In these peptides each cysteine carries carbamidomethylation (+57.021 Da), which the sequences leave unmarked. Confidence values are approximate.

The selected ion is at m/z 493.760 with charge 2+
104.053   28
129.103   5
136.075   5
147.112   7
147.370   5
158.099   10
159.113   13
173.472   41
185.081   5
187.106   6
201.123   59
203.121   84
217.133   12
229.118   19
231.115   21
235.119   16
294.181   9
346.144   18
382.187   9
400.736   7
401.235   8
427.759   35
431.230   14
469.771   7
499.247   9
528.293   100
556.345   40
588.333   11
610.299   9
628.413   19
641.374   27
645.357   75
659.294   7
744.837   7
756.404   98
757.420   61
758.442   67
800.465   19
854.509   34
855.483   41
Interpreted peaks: 147.11: y1 +K; 294.18: y2 +F; 528.29: y4 +PH; 641.37: y5 +I; 756.40: y6 +D; 855.48: y7 +V; 231.12: b2 +MV; 346.14: b3 +D; 129.10: y1-18; 203.12: a2; 201.12: int(DI-28); 229.12: int(DI); 235.12: int(PH); 382.19: int(PHF); 104.05: immonium M
Likeliest peptide: MVDIPHFK
Posterior probability: 99%
Runners-up: none found
Modified residues: none | Theoretical neutral mass: 985.5055 Da | Share of listed intensity explained: 51% | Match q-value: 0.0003 | Residues whose order the peaks leave open: P5-H6

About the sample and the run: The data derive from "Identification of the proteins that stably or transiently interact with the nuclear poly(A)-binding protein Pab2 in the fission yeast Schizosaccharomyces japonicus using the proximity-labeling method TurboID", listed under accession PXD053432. The sample comes from Schizosaccharomyces japonicus. Sample conditions: material: vegetative cells; genotype: Pab2-TurboID fusion; treatment: bait: Pab2-TurboID proximity labeling; extract: streptavidin enrichment of biotinylated proteins. Proteins were proteolysed with trypsin. For these measurements the instrument was Orbitrap Fusion and fragmentation was done by HCD.